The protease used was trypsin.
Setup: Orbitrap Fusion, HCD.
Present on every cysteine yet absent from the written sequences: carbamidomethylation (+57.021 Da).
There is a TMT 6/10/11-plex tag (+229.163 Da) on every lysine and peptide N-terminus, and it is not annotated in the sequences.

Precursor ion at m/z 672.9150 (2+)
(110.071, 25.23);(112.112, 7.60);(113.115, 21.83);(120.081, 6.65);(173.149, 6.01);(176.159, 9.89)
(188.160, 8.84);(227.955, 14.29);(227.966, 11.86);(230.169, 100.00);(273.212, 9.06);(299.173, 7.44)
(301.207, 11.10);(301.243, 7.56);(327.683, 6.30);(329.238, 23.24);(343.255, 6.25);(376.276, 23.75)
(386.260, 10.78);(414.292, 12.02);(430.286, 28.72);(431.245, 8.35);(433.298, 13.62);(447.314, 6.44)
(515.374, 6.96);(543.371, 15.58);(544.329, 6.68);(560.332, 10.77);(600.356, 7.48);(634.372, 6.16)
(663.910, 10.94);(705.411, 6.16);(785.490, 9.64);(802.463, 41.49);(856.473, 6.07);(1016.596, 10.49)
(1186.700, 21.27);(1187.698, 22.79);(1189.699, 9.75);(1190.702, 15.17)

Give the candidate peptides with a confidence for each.
1. VTIPANSGK (confidence 0.99)

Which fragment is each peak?
mz,ion
376.28,y1
433.30,y2
634.37,y4
705.41,y5
802.46,y6
1016.60,y8
329.24,b1
430.29,b2
543.37,b3
301.24,a1
515.37,a3
663.91,precursor-H2O^2+
230.17,intact tag

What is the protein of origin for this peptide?
CD109 antigen (Tep2, Q9NFV7), residues 812 to 820 (shared; other genes: 1).

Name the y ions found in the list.
y1, y2, y4, y5, y6 and y8.

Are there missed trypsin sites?
None present.